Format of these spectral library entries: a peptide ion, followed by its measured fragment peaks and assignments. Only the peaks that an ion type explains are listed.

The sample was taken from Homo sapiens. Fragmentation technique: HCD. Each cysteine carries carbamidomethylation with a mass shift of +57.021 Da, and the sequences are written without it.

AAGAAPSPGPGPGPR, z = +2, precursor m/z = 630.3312
[115.0874, 2%] [a2]
[129.0665, 1%] [internal AG]
[141.1027, 2%] [internal AP-CO]
[143.0820, 3%] [b2]
[155.0821, 3%] [internal PG]
[157.0981, 2%] [internal PS-CO]
[169.0978, 4%] [internal AP]
[185.0929, 4%] [internal PS]
[200.1038, 15%] [b3]
[240.1358, 2%] [internal AAP]
[243.1463, 11%] [a4]
[256.1299, 1%] [internal APS]
[271.1412, 27%] [b4]
[297.1569, 13%] [internal GAAP]
[314.1835, 13%] [a5]
[324.1678, 1%] [b5-H2O]
[342.1786, 12%] [b5]
[367.7025, 16%] [y8^2]
[411.2181, 3%] [y9^2]
[426.2477, 1%] [y4]
[459.7450, 12%] [y10^2]
[495.2635, 6%] [y11^2]
[526.2632, 1%] [b7]
[580.3223, 4%] [y6]
[637.3450, 3%] [y7]
[717.3715, 1%] [y8-NH3]
[734.3972, 22%] [y8]
[821.4295, 7%] [y9]
[900.4719, 2%] [y10-H2O]
[901.4643, 2%] [y10-NH3]
[918.4821, 100%] [y10]
[989.5198, 13%] [y11]
[1117.5780, 2%] [y13]
Certainty: 99%

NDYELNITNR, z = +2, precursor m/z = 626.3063
[102.0560, 8%] [Imm-E]
[136.0766, 99%] [Imm-Y]
[175.1202, 25%] [y1]
[202.0835, 39%] [a2]
[212.0680, 7%] [b2-H2O]
[216.0995, 10%] [internal TN]
[228.1357, 9%] [internal LN]
[230.0786, 80%] [b2]
[251.1043, 15%] [internal DY-CO]
[265.1200, 13%] [internal YE-CO]
[279.0992, 8%] [internal DY]
[289.1638, 11%] [y2]
[293.1151, 22%] [internal YE]
[357.1789, 6%] [internal ELN]
[373.1858, 6%] [y3-NH3]
[375.1321, 8%] [b3-H2O]
[376.1154, 10%] [b3-NH3]
[390.2121, 44%] [y3]
[393.1430, 49%] [b3]
[408.1419, 6%] [internal DYE]
[503.2969, 27%] [y4]
[505.1584, 6%] [b4-NH3]
[522.1861, 15%] [b4]
[600.3161, 7%] [y5-NH3]
[617.3415, 83%] [y5]
[713.3973, 6%] [y6-NH3]
[730.4255, 100%] [y6]
[841.4591, 12%] [y7-H2O]
[842.4489, 9%] [y7-NH3]
[859.4692, 90%] [y7]
[1022.5333, 61%] [y8]
[1137.5680, 7%] [y9]
Certainty: 99%

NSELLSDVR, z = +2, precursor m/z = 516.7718
[158.0929, 2%] [y1-NH3]
[174.0879, 12%] [a2]
[175.1195, 12%] [y1]
[184.0724, 4%] [b2-H2O]
[185.0564, 9%] [b2-NH3]
[189.0875, 2%] [internal SE-CO]
[199.0715, 2%] [internal SE-H2O]
[202.0828, 27%] [b2]
[215.1402, 2%] [internal EL-CO]
[217.0822, 6%] [internal SE]
[243.1339, 2%] [internal EL]
[257.1614, 3%] [y2-NH3]
[274.1880, 100%] [y2]
[312.1561, 3%] [internal SEL-H2O]
[313.1151, 9%] [b3-H2O]
[314.0980, 9%] [b3-NH3]
[330.1668, 4%] [internal SEL]
[331.1257, 18%] [b3]
[389.2155, 4%] [y3]
[426.2006, 3%] [b4-H2O]
[427.1837, 3%] [b4-NH3]
[444.2091, 3%] [b4]
[459.2192, 2%] [y4-NH3]
[476.2477, 18%] [y4]
[571.3158, 2%] [y5-H2O]
[589.3323, 35%] [y5]
[702.4163, 36%] [y6]
[813.4481, 5%] [y7-H2O]
[831.4592, 16%] [y7]
[900.4840, 2%] [y8-H2O]
[918.4951, 2%] [y8]
Certainty: 99%